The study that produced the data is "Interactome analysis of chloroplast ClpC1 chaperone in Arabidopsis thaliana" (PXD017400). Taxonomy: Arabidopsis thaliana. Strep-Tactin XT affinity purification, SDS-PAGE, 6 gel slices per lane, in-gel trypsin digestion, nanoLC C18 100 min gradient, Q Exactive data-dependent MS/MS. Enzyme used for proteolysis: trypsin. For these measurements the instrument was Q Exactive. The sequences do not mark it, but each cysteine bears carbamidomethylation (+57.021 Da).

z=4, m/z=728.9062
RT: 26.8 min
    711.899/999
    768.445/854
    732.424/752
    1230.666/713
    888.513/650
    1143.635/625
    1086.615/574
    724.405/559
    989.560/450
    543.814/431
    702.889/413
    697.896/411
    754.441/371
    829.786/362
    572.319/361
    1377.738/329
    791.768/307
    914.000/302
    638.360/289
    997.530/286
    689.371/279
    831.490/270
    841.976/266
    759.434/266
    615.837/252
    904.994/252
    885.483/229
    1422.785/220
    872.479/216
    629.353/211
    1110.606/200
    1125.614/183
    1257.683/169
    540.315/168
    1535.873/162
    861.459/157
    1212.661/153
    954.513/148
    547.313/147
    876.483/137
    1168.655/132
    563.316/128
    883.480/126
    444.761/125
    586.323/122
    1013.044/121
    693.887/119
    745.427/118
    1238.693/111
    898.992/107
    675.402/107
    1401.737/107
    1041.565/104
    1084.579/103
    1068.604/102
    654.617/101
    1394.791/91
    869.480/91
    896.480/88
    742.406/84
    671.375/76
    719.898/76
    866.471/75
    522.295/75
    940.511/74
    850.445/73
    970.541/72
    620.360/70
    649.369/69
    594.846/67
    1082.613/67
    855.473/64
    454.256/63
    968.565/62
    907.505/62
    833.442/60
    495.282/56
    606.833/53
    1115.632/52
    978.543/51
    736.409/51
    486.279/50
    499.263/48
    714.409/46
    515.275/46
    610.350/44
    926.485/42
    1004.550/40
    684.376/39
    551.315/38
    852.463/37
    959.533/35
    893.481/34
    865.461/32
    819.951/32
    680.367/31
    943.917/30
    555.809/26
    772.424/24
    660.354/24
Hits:
1) [Formyl]-VGLKNPNRPIASFIFSGPTGVGKSELAK | medium, 80%
2) none of these | very low, 20%
Measured neutral mass: 2911.596 Da
What each peak is:
444.76 y9++
454.26 b8++
486.28 y10-H2O++
495.28 y10++
522.30 b5-H2O
540.32 b5
543.81 y11++
547.31 y5
563.32 y12-H2O++
572.32 y12++
586.32 b11-NH3++
594.85 b11++
606.83 y13-H2O++
615.84 y13++
629.35 b12-H2O++
638.36 b12++
675.40 y6
680.37 y14-H2O++
689.37 y14++
702.89 b13-H2O++
711.90 b13++
714.41 y7-H2O
724.41 precursor-H2O++++
732.42 y7
759.43 b14-H2O++
768.45 b14++
791.77 y23+++
829.79 y24+++
831.49 y8
841.98 b15++
861.46 b25+++
872.48 y25+++
876.48 b16-H2O++
885.48 b16++
888.51 y9
904.99 b17-H2O++
907.51 b8
914.00 b17++
989.56 y10
1004.55 b9
1013.04 b19++
1041.57 b20++
1068.60 y11-H2O
1086.62 y11
1110.61 b22-H2O++
1125.61 y12-H2O
1143.64 y12
1212.66 y13-H2O
1230.67 y13
1377.74 y14
1394.79 a13
1422.79 b13
1535.87 b14